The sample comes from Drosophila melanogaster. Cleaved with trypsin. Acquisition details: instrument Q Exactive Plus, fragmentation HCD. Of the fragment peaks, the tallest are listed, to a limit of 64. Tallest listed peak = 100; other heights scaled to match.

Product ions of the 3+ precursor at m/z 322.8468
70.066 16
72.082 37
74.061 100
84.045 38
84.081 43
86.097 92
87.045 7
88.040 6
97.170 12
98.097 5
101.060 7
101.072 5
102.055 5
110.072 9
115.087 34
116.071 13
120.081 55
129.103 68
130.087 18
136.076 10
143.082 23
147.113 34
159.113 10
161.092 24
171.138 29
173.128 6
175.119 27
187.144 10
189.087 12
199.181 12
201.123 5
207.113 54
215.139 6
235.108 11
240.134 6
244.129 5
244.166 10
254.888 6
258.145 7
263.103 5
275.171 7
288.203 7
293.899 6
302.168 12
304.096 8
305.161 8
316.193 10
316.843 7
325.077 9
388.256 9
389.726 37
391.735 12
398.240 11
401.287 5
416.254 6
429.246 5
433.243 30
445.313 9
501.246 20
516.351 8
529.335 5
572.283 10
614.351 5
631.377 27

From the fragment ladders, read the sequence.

Neutral precursor mass: 965.519 Da, from m/z 322.8468 at charge 3+.

y ladder, read from the C-terminal end, beginning with water plus a proton (19.018):
y1 147.113: +128.095 = K
y2 275.171: +128.058 = Q
y3 388.256: +113.085 = L/I
y4 516.351: +128.095 = K
y5 631.377: +115.026 = D
Intact peptide (MH+) less the final y ion: 335.15 = a gap, not read here

The steps fix {335.15}DKLQK, where a mass stands for residues that they leave open. Any L could be I.

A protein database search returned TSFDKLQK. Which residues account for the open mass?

TSF accounts for the 335.15 gap (calc. 335.148).
The whole peptide comes to 965.518 Da, against 965.519 measured.

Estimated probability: 99%
Peak assignments:
74.061 → y_1^2+
84.045 → immonium Q-NH3
84.081 → immonium K-NH3
86.097 → immonium L/I
88.040 → immonium D
101.072 → immonium Q
120.081 → immonium F
129.103 → y_1-H2O
130.087 → y_1-NH3
147.113 → y_1
161.092 → a_2
189.087 → b_2
207.113 → SF-CO internal
235.108 → SF internal
244.129 → DK internal
258.145 → y_2-NH3
263.103 → FD internal
275.171 → y_2
316.193 → y_5^2+
316.843 → precursor-H2O^3+
388.256 → y_3
389.726 → y_6^2+
433.243 → y_7^2+
516.351 → y_4
614.351 → y_5-NH3
631.377 → y_5